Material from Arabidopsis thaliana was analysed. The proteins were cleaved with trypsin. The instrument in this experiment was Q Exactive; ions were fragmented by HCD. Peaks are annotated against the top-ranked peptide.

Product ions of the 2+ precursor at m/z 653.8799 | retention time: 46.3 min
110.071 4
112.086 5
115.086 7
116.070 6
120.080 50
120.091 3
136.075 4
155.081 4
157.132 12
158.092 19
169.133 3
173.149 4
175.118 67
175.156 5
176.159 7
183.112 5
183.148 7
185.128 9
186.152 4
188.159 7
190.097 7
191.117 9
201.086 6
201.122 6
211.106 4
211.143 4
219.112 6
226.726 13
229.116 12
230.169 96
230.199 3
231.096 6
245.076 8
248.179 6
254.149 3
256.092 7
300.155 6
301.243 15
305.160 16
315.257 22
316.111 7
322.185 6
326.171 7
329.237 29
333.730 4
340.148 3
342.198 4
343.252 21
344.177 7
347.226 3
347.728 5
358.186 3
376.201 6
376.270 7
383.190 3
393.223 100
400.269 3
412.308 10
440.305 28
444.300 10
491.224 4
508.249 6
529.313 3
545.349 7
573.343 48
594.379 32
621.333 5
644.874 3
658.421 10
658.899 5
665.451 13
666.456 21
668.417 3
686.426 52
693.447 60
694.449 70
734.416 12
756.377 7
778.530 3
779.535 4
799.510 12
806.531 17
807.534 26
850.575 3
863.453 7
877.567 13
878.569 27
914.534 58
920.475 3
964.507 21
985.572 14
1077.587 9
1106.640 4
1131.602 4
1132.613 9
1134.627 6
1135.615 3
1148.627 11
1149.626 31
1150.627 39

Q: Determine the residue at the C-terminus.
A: The residue is arginine (R).

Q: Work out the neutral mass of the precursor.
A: 1305.745 Da, where the mass equals 2 times (m/z − 1.00728).

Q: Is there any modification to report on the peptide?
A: Yes. To be listed: a TMT 6/10/11-plex tag on the N-terminus.

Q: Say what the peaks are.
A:
393.223 → y3
230.169 → tag ion
175.118 → y1
914.534 → b6
686.426 → b4
120.080 → immonium F
573.343 → b3
315.257 → a1
964.507 → y8
343.252 → b1
158.092 → y1-NH3
305.160 → y2-NH3
985.572 → b7
799.510 → b5
734.416 → y6
229.116 → ID internal
444.300 → b2
191.117 → AF-CO internal
545.349 → a3
326.171 → TEL-H2O internal
863.453 → y7
344.177 → TEL internal
376.201 → y3-NH3
231.096 → TE internal
201.122 → ID-CO internal
322.185 → y2
508.249 → y4
300.155 → IDA internal
219.112 → AF internal
112.086 → immonium R-NH3
621.333 → y5
491.224 → y4-NH3
342.198 → LID internal
668.417 → b4-H2O
644.874 → precursor-H2O++

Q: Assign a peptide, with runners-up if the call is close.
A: (+229.16)-LTELIDAFR (confidence 0.99)

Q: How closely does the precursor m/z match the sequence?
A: The calculated m/z equals 653.8820; accordingly, the error equals -3.3 ppm.

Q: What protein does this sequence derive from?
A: CDK5RAP1-like protein (At4g36390, Q8H0V1), residues 522 to 530; the same sequence is also encoded elsewhere (other genes: 1).